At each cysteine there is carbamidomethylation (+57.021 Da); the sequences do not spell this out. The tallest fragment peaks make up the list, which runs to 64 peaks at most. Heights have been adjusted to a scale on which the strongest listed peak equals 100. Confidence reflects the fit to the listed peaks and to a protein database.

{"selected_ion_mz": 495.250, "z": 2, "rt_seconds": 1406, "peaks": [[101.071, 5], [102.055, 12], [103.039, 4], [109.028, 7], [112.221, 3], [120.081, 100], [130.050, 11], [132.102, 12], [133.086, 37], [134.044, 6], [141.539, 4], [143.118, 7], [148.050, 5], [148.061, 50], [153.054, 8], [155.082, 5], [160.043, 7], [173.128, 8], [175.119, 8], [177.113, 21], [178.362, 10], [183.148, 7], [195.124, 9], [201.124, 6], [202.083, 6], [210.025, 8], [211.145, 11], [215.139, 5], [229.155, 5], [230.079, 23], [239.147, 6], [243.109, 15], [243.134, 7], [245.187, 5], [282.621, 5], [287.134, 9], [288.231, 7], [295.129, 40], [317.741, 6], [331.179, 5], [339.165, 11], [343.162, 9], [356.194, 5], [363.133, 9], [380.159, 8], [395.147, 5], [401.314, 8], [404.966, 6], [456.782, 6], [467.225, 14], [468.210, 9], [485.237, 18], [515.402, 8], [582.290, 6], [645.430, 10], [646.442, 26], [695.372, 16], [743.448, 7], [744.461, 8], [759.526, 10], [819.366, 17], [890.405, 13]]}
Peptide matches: {"QNLEPLFE": "99%"}
Modifications: none | Calculated monoisotopic mass: 988.4866 Da | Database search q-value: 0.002 | Neutral mass: 988.485 Da | Cleavage: one end was not made by the enzyme
Annotated peaks: {"101.07": "a1", "102.06": "imm E", "120.08": "imm F", "130.05": "y1-H2O", "148.06": "y1", "183.15": "int PL-CO", "211.15": "int PL", "215.14": "int LE-CO", "243.11": "b2", "243.13": "int LE", "295.13": "y2", "339.17": "b3-NH3", "356.19": "b3", "467.23": "b4-H2O", "468.21": "b4-NH3", "485.24": "b4", "582.29": "b5", "695.37": "b6"}

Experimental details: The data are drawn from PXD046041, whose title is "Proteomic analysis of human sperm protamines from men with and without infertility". This one is from Homo sapiens. Experimental condition: material: sperm; extract: acid-extracted protamines, gel bands of protamine 1 and 2. Enzymatic digestion was performed using trypsin. Instrument = Orbitrap Fusion Lumos.